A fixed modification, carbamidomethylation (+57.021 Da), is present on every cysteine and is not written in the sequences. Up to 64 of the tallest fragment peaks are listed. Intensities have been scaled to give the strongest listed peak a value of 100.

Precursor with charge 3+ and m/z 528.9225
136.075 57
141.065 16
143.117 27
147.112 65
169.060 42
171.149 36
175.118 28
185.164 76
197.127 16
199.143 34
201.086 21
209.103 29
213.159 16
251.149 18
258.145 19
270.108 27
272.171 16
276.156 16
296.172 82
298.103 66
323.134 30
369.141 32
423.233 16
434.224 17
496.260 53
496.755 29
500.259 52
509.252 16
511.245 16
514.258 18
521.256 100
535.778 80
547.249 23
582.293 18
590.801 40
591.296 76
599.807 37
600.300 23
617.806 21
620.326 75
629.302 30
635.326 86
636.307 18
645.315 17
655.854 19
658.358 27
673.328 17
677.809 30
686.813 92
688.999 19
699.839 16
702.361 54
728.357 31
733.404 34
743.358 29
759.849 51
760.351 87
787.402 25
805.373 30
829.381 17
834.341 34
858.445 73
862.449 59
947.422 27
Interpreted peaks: 147.112 y1+ +K, 276.156 y2+ +E, 434.224 y4+ +GT, 521.256 y5+ +S, 620.326 y6+ +V, 733.404 y7+ +I, 862.449 y8+ +E, 500.259 y9++ +H, 535.778 y10++ +A, 599.807 y11++ +Q, 635.326 y12++ +A, 699.839 y13++ +E, 728.357 y14++ +G, 258.145 y2-H2O+, 209.103 y4-NH3++, 590.801 y11-H2O++, 591.296 y11-NH3++, 169.060 b2-H2O+, 298.103 b3-H2O+, 369.141 b4-H2O+, 834.341 b8-H2O+, 947.422 b9-H2O+, 185.164 internal IV-CO, 201.086 internal EA, 213.159 internal IV
Leading candidate: EGEAQAHEIVSGTEK (prob. 99%)
Modified residues: none | Monoisotopic mass: 1583.7427 Da | Explained intensity: 48% | Bond coverage: 13 of 14 | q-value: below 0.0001 | Neutral mass: 1583.746 Da | Order taken from the database: G12-T13

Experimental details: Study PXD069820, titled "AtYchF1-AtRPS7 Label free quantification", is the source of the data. Source organism: Arabidopsis thaliana. Experimental condition: material: whole seedlings; time: 11 days old. Digestion of the proteins employed trypsin. These are HCD spectra acquired on Orbitrap Fusion Lumos.